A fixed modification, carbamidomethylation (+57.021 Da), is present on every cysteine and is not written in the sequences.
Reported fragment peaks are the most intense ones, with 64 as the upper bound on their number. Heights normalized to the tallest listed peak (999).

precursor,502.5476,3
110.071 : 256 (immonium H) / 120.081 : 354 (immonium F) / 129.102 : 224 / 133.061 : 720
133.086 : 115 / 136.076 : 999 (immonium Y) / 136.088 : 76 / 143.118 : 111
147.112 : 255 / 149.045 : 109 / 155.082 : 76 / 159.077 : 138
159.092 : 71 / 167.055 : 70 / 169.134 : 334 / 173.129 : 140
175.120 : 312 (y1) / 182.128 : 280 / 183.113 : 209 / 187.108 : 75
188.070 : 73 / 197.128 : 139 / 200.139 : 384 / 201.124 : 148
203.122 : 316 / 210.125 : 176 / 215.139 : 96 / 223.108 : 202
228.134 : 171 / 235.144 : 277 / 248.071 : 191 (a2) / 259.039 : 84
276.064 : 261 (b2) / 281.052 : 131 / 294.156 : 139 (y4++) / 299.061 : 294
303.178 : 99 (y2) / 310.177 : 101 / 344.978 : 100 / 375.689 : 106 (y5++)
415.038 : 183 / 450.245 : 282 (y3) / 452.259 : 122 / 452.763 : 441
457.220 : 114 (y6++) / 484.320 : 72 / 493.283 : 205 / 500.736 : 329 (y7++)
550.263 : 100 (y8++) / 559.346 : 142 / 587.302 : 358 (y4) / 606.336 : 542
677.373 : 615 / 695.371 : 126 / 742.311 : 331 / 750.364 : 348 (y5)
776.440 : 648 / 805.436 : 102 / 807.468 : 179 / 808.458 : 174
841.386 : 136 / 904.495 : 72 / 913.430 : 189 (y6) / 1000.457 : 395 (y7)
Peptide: DCMVSYYHFQR
Confidence: 99%
Alternative assignments: none found
PTMs: only the fixed ones; Theoretical neutral mass: 1504.6228 Da; Bonds covered: 9 of 10; Stretches of unproven order: D1-C2

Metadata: Organism: Homo sapiens. Recorded for this sample: material: laser-microdissected kidney biopsy tissue (FFPE); clinical group: idiopathic nephrotic syndrome. Protease for the digest: trypsin. Run on Orbitrap Exploris 480, fragmented with HCD.